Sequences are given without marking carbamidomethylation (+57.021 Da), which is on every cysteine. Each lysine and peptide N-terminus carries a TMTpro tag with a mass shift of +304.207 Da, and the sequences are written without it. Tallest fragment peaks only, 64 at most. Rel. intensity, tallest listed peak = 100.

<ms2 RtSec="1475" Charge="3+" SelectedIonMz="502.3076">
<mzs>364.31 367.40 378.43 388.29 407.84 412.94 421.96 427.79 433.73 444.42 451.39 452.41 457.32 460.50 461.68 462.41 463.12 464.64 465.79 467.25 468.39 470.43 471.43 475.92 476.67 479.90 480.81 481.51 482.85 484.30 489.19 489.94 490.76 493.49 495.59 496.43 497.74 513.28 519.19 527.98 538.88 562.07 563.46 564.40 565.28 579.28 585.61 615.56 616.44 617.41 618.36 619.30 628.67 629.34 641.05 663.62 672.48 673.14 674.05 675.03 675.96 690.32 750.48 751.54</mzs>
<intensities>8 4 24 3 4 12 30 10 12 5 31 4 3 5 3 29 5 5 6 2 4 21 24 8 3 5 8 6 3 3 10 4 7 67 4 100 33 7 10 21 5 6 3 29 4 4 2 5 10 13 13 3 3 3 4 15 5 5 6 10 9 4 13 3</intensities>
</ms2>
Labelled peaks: 378.43 [b_4(2+)]; 412.94 [b_5-18(2+)]; 421.96 [b_5(2+)]; 451.39 [y_1]; 452.41 [y_1 isotope]; 462.41 [b_6-18(2+)]; 471.43 [b_6(2+)]; 496.43 [precursor-18(3+)]; 527.98 [b_7(2+)]; 564.40 [y_2]; 565.28 [y_2 isotope]; 618.36 [b_3]; 619.30 [b_3 isotope]; 663.62 [y_3]; 750.48 [y_4]; 751.54 [y_4 isotope]
Best hit: NQAHSVLK
P(correct): 0.98
Alternative assignments: nothing close
Modifications: only the fixed ones
Matched intensity: 49%
Bond coverage: 5 of 7
Observed mass: 1503.901 Da
Stretches of unproven order: N1-A3

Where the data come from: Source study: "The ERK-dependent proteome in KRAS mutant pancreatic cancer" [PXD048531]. The sample derives from Homo sapiens. Digestion: trypsin. Instrument used: Orbitrap Fusion Lumos. Fragmentation used: CID. Expect fragment mass errors of up to 0.5 m/z.